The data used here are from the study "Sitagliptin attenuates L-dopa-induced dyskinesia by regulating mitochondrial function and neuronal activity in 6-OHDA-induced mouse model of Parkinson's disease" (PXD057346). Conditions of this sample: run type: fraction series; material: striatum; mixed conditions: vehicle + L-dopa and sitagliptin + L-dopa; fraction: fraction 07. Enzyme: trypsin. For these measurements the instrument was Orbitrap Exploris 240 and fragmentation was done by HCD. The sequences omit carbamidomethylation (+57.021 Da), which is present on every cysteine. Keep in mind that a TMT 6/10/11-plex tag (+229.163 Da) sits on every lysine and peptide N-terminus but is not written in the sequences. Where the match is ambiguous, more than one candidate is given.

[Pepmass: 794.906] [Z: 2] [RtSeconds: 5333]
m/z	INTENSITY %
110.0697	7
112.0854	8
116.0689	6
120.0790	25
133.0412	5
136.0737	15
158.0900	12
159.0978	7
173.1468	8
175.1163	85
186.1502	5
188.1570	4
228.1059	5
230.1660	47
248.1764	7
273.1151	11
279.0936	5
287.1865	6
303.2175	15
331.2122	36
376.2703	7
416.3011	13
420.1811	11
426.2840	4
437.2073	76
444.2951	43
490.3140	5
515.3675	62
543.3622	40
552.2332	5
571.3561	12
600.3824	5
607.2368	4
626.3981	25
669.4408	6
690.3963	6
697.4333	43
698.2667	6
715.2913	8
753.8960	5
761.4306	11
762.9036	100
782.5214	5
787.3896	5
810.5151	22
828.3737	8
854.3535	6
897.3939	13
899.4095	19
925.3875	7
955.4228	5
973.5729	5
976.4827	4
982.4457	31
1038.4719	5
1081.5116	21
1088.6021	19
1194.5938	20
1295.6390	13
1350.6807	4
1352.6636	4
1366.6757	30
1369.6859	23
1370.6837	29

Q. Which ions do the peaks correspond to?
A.
| m/z | ion |
|---|---|
| 175.1163 | y(1) |
| 437.2073 | y(3) |
| 552.2332 | y(4) |
| 715.2913 | y(5) |
| 828.3737 | y(6) |
| 899.4095 | y(7) |
| 331.2122 | b(1) |
| 444.2951 | b(2) |
| 543.3622 | b(3) |
| 690.3963 | b(4) |
| 761.4306 | b(5) |
| 158.0900 | y(1)-NH3 |
| 273.1151 | y(2)-NH3 |
| 420.1811 | y(3)-NH3 |
| 698.2667 | y(5)-NH3 |
| 982.4457 | y(8)-CH4SO |
| 1081.5116 | y(9)-CH4SO |
| 1194.5938 | y(10)-CH4SO |
| 426.2840 | b(2)-H2O |
| 626.3981 | b(4)-CH4SO |
| 697.4333 | b(5)-CH4SO |
| 810.5151 | b(6)-CH4SO |
| 973.5729 | b(7)-CH4SO |
| 1088.6021 | b(8)-CH4SO |
| 303.2175 | a(1) |
| 416.3011 | a(2) |
| 515.3675 | a(3) |
| 762.9036 | p-CH4SO++ |
| 279.0936 | int. YD |
| 112.0854 | Imm-R-NH3 |
| 120.0790 | Imm-F |
| 136.0737 | Imm-Y |
| 230.1660 | intact tag |

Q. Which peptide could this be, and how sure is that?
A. TLVM(+15.99)AIYDFDR
Estimated confidence: firm

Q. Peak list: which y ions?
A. y1, y3, y4, y5, y6 and y7.

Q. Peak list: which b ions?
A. b1, b2, b3, b4 and b5.

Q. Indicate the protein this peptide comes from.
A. Synaptotagmin-2 (Syt2, P46097), residues 224 to 234; the same sequence is also encoded elsewhere (other genes: 1).

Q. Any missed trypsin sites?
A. None.